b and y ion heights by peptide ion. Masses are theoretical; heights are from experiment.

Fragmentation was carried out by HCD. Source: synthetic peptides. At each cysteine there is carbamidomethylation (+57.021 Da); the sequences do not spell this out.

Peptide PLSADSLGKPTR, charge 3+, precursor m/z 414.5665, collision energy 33
• 175.1190 — 149 [y1]
• 187.1133 — 42 [y3^2+]
• 211.1441 — 163 [b2]
• 251.1608 — 20 [y4^2+]
• 276.1666 — 41 [y2]
• 279.6715 — 51 [y5^2+]
• 298.1761 — 62 [b3]
• 336.2136 — 71 [y6^2+]
• 373.2194 — 999 [y3]
• 379.7296 — 254 [y7^2+]
• 437.2431 — 200 [y8^2+]
• 472.7616 — 195 [y9^2+]
• 484.2402 — 79 [b5]
• 501.3144 — 121 [y4]
• 516.2776 — 644 [y10^2+]
• 558.3358 — 870 [y5]
• 571.2722 — 51 [b6]
• 572.8196 — 198 [y11^2+]
• 671.4199 — 153 [y6]
• 684.3563 — 3 [b7]
• 758.4519 — 161 [y7]
• 873.4789 — 168 [y8]
• 944.5160 — 81 [y9]
• 1031.5480 — 54 [y10]

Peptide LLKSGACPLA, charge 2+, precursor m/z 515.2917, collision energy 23
• 203.1390 — 34 [y2]
• 227.1754 — 303 [b2]
• 300.1918 — 732 [y3]
• 355.2704 — 31 [b3]
• 365.6995 — 297 [b7^2+]
• 402.2076 — 7 [y8^2+]
• 414.2258 — 646 [b8^2+]
• 442.3024 — 26 [b4]
• 458.7497 — 21 [y9^2+]
• 460.2224 — 129 [y4]
• 470.7679 — 358 [b9^2+]
• 499.3239 — 17 [b5]
• 531.2595 — 6 [y5]
• 570.3610 — 87 [b6]
• 588.2810 — 11 [y6]
• 675.3130 — 102 [y7]
• 730.3916 — 999 [b7]
• 803.4080 — 680 [y8]
• 827.4444 — 81 [b8]
• 916.4921 — 106 [y9]
• 940.5284 — 26 [b9]

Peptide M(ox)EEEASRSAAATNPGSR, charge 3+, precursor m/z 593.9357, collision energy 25
• 175.1190 — 14 [y1]
• 208.6162 — 80 [y4^2+]
• 265.6377 — 33 [y5^2+]
• 277.0853 — 280 [b2]
• 316.1616 — 47 [y6^2+]
• 319.1725 — 14 [y3]
• 351.6801 — 19 [y7^2+]
• 387.1987 — 24 [y8^2+]
• 406.1279 — 150 [b3]
• 416.2252 — 453 [y4]
• 425.1740 — 79 [b7^2+]
• 468.6900 — 80 [b8^2+]
• 504.2086 — 243 [b9^2+]
• 530.2681 — 217 [y5]
• 535.1705 — 74 [b4]
• 539.7271 — 271 [b10^2+]
• 544.2838 — 32 [y11^2+]
• 575.2457 — 232 [b11^2+]
• 587.7998 — 170 [y12^2+]
• 606.2076 — 27 [b5]
• 623.3184 — 336 [y13^2+]
• 625.7695 — 135 [b12^2+]
• 631.3158 — 302 [y6]
• 682.7910 — 102 [b13^2+]
• 687.8397 — 595 [y14^2+]
• 702.3529 — 208 [y7]
• 752.3610 — 999 [y15^2+]
• 773.3900 — 235 [y8]
• 816.8823 — 260 [y16^2+]
• 844.4272 — 28 [y9]
• 849.3407 — 14 [b7]
• 931.4592 — 28 [y10]
• 1007.4099 — 56 [b9]
• 1078.4470 — 33 [b10]
• 1149.4841 — 40 [b11]

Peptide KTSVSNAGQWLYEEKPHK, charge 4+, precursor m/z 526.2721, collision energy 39
• 147.1128 — 528 [y1]
• 230.1499 — 68 [b2]
• 284.1717 — 162 [y2]
• 317.1819 — 69 [b3]
• 344.6848 — 54 [b7^2+]
• 381.2245 — 999 [y3]
• 416.2504 — 298 [b4]
• 437.2249 — 37 [b9^2+]
• 465.7376 — 216 [y7^2+]
• 503.2824 — 170 [b5]
• 509.3195 — 159 [y4]
• 522.2797 — 209 [y8^2+]
• 586.8066 — 43 [b11^2+]
• 615.3193 — 202 [y9^2+]
• 617.3253 — 546 [b6]
• 638.3621 — 214 [y5]
• 688.3624 — 72 [b7]
• 745.3839 — 111 [b8]
• 767.4046 — 360 [y6]
• 930.4680 — 688 [y7]
• 1043.5520 — 263 [y8]
• 1229.6313 — 87 [y9]

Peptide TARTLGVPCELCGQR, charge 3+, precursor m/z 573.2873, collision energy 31
• 173.0921 — 7 [b2]
• 175.1190 — 49 [y1]
• 260.6185 — 16 [y4^2+]
• 272.1661 — 5 [b5^2+]
• 300.6768 — 8 [b6^2+]
• 303.1775 — 14 [y2]
• 317.1605 — 12 [y5^2+]
• 329.1932 — 18 [b3]
• 350.2110 — 16 [b7^2+]
• 360.1990 — 122 [y3]
• 398.7374 — 16 [b8^2+]
• 430.2408 — 10 [b4]
• 461.6971 — 32 [y7^2+]
• 478.7527 — 11 [b9^2+]
• 510.2235 — 980 [y8^2+]
• 520.2296 — 252 [y4]
• 543.3250 — 13 [b5]
• 600.3464 — 360 [b6]
• 633.3137 — 233 [y5]
• 699.4148 — 999 [b7]
• 762.3563 — 307 [y6]
• 922.3870 — 287 [y7]
• 956.4982 — 21 [b9]
• 1019.4397 — 295 [y8]
• 1085.5408 — 60 [b10]
• 1198.6249 — 8 [b11]

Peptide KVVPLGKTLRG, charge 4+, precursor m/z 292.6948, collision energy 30
• 228.1707 — 399 [b2]
• 316.1979 — 252 [y6^2+]
• 327.2391 — 385 [b3]
• 345.2245 — 226 [y3]
• 372.7400 — 210 [y7^2+]
• 421.2664 — 165 [y8^2+]
• 446.2722 — 999 [y4]
• 574.3671 — 97 [y5]
• 631.3886 — 802 [y6]
• 744.4727 — 379 [y7]